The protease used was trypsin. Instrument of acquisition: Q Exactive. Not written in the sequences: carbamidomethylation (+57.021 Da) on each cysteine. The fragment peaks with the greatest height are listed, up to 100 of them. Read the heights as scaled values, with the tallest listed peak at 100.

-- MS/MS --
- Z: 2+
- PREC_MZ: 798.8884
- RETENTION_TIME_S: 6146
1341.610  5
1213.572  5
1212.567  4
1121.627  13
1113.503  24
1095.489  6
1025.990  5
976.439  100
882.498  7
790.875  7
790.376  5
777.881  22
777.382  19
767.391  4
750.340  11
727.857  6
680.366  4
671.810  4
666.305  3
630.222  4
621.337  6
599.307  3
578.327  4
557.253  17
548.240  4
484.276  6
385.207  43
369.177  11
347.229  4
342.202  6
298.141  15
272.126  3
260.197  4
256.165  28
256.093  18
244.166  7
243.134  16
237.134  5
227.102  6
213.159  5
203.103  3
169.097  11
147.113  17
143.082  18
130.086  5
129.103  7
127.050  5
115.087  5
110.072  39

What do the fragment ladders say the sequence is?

The precursor's neutral mass is 1595.762 Da, given m/z 798.8884 and charge 2+.

Series: y; read from: C-terminus; start: water plus a proton (19.018):
y1 147.113: +128.095 = K
y2 260.197: +113.084 = L/I
y3 347.229: +87.032 = S
y 750.340: +403.111 = an unassigned stretch
y 976.439: +226.099 = possibly E + P
y 1113.503: +137.064 = H
y 1212.567: +99.064 = V
y 1341.610: +129.043 = E
Beyond the last y ion, up to the whole peptide (MH+): 255.16 = possibly R + V

The b ions, taken from the N-terminus, build up from a proton (1.007):
b 143.082: +142.075 = possibly A + A
b 256.165: +113.083 = L/I
b 385.207: +129.042 = E
b 484.276: +99.069 = V
b 621.337: +137.061 = H

Together the steps give [142.075 Da]LEVH[226.099 Da][403.111 Da]SLK, with each open stretch written as its mass. L stands for leucine or isoleucine, which have the same mass.

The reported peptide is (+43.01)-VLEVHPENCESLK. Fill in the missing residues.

- (+43.01)-V: calculated 142.074, observed 142.075
- PE: calculated 226.095, observed 226.099
- NC(+57.02)E: calculated 403.116, observed 403.111
The whole peptide comes to 1595.761 Da, against 1595.762 measured.

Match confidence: probable, 90%
Peak identities:
| m/z | ion |
|---|---|
| 110.072 | imm(H) |
| 115.087 | a1 |
| 129.103 | y1-H2O |
| 130.086 | y1-NH3 |
| 143.082 | b1 |
| 147.113 | y1 |
| 227.102 | int. PE |
| 237.134 | int. VH |
| 243.134 | int. LE |
| 256.165 | b2 |
| 260.197 | y2 |
| 342.202 | int. LEV |
| 347.229 | y3 |
| 385.207 | b3 |
| 484.276 | b4 |
| 557.253 | y9++ |
| 621.337 | b5 |
| 630.222 | int. PENCE |
| 727.857 | y12++ |
| 750.340 | y6 |
| 790.376 | precursor-NH3++ |
| 790.875 | precursor-NH3++ isotope |
| 976.439 | y8 |
| 1095.489 | y9-H2O |
| 1113.503 | y9 |
| 1212.567 | y10 |
| 1213.572 | y10 isotope |
| 1341.610 | y11 |